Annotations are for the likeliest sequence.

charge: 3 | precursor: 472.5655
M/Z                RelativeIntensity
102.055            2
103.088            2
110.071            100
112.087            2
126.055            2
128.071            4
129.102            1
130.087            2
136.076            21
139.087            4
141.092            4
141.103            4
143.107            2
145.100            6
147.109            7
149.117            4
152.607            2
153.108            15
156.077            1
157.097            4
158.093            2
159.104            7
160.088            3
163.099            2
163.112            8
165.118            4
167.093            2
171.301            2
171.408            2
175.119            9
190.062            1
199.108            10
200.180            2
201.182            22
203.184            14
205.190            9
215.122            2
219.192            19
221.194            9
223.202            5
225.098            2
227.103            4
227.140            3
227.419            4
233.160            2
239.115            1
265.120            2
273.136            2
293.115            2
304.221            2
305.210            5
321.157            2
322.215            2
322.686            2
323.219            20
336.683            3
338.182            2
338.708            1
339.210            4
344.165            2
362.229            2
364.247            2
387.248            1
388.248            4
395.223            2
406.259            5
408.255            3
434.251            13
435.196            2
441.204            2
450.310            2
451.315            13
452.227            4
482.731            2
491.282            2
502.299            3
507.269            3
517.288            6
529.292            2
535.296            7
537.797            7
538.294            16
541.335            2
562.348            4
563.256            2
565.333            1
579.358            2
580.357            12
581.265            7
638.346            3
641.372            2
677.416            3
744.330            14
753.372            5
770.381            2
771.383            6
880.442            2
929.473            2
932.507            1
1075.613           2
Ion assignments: y1 +R = 175.119, y2 +Y = 338.182, y3 +N = 452.227, y4 +E = 581.265, y5 +Y = 744.330, y6++ +H = 441.204, b1 +(+304.21)-E = 434.251, b2 +T = 535.296, b3++ +H = 336.683, b5++ +YE = 482.731, y1-NH3 = 158.093, y2-NH3 = 321.157, y3-NH3 = 435.196, y4-H2O = 563.256, b2-H2O = 517.288, a1 = 406.259, imm E = 102.055, imm H = 110.071, imm R-NH3 = 112.087, imm Y = 136.076, whole tag = 305.210
Possible sequences:
* (+304.21)-ETHYENYR (0.99)
PTMs: an iTRAQ 8-plex tag on the N-terminus
Calculated mass: 1414.6784 Da
Precursor error: -2.6 ppm
Cleavages seen: 7 of 7
Protein match: Septin 4 (SEPTIN4, A0A8C2PDK7)
Residues: 500-507
Organism: Capra hircus

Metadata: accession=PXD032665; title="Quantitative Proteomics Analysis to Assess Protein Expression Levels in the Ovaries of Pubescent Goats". The sample analysed here came from Capra hircus. The sample: strain: Anhui white goat; material: ovary; itraq mix: prepubertal and pubertal ovaries. Digest: trypsin. MS/MS acquired on Q Exactive HF.